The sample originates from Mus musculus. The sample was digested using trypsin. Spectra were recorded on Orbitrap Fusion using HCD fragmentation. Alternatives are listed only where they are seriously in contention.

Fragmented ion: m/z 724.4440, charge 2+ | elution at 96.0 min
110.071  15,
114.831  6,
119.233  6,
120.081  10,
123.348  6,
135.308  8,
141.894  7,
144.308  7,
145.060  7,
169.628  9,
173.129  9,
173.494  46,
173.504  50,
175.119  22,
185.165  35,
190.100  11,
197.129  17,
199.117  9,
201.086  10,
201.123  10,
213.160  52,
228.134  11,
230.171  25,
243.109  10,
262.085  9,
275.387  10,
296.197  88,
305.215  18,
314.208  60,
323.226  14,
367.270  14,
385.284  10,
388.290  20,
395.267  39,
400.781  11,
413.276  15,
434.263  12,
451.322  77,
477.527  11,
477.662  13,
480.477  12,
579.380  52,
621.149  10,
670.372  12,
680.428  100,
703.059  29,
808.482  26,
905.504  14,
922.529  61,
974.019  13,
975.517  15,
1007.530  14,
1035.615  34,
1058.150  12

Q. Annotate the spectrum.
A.
- 173.129: internal TV-CO
- 185.165: a2
- 201.123: internal TV
- 213.160: b2
- 228.134: internal IN
- 243.109: internal NQ
- 296.197: b3-H2O
- 305.215: cleaved tag
- 314.208: b3
- 385.284: a4
- 395.267: b4-H2O
- 413.276: b4
- 451.322: y1
- 579.380: y2
- 680.428: y3
- 808.482: y4
- 905.504: y5-NH3
- 922.529: y5
- 1035.615: y6

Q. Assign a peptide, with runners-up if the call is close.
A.
- VLTVINQTQK[TMTpro] (confident, 99%)

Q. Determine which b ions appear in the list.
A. b2, b3 and b4.